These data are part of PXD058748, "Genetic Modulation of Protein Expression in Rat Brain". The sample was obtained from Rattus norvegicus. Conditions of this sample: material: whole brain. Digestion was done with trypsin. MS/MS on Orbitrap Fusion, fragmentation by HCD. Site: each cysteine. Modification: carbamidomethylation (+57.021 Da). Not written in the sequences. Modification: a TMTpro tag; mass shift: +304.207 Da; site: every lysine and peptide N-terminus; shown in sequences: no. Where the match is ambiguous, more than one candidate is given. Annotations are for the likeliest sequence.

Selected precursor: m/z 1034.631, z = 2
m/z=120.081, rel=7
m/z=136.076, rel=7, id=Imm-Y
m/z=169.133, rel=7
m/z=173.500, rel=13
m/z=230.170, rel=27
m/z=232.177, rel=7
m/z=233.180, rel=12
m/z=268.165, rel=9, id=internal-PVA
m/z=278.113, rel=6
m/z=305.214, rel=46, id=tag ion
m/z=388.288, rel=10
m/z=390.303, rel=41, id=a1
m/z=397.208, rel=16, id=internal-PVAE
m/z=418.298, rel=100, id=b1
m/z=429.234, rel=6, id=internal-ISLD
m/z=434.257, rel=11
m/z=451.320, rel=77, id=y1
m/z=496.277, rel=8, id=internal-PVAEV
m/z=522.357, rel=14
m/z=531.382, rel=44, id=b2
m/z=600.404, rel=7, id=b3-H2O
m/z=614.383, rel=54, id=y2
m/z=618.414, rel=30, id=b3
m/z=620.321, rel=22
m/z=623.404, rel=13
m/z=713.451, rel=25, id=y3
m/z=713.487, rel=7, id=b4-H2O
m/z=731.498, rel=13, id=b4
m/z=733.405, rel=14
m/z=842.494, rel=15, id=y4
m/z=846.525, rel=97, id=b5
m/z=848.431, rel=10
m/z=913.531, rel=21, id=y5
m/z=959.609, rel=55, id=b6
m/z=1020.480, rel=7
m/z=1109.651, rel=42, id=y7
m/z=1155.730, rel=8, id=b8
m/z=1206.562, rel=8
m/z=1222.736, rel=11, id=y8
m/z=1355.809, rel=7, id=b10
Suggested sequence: IISLDLPVAEVYK - high, 99%
Chemical formula: C85[13C]14H164N16[15N]4O26
Matched intensity: 80%
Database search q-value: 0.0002
From protein: E3 ubiquitin-protein ligase UBR4 (Ubr4, Q2TL32)
Position in protein: 4425-4437
Organism: Rattus norvegicus
Neutral mass: 2067.247 Da
Stretches of unproven order: P7-V8